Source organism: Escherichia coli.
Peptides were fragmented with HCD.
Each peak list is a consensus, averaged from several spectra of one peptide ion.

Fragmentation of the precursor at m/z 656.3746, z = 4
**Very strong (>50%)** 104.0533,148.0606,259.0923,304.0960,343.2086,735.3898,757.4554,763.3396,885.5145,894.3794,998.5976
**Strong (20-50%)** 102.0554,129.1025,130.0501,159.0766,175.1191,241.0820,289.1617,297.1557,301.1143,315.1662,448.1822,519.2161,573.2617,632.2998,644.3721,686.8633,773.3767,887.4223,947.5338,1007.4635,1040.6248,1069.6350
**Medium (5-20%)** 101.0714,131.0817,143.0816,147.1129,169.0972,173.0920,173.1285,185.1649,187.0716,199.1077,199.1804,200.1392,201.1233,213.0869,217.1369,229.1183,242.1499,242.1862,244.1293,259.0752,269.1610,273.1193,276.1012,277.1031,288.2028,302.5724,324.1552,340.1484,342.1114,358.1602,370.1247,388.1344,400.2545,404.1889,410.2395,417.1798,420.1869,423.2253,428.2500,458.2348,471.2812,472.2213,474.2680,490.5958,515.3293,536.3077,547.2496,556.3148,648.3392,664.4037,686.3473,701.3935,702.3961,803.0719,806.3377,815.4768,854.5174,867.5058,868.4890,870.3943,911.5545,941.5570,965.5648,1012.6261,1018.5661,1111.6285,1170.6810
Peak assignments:
| m/z | ion |
|---|---|
| 101.0714 | immonium Q |
| 102.0554 | immonium E |
| 175.1191 | y1 |
| 199.1804 | a2 |
| 471.2812 | b8++ |
| 474.2680 | y8++ |
| 490.5958 | y13+++ |
| 648.3392 | y5-NH3 |
| 686.8633 | y12++ |
| 735.3898 | y13++ |
| 941.5570 | b8 |
| 947.5338 | y8 |
| 1012.6261 | a9 |
| 1018.5661 | y9 |
| 1040.6248 | b9 |
Suggested sequence: LLYRPQGLVIPPEQAPGKLEFTR
Estimated confidence: fairly high
Chemical formula: C122H196N32O32 | Monoisotopic mass: 2621.4693 Da | Order not shown by the fragments: L1-L8, P12-Q14, P16-T22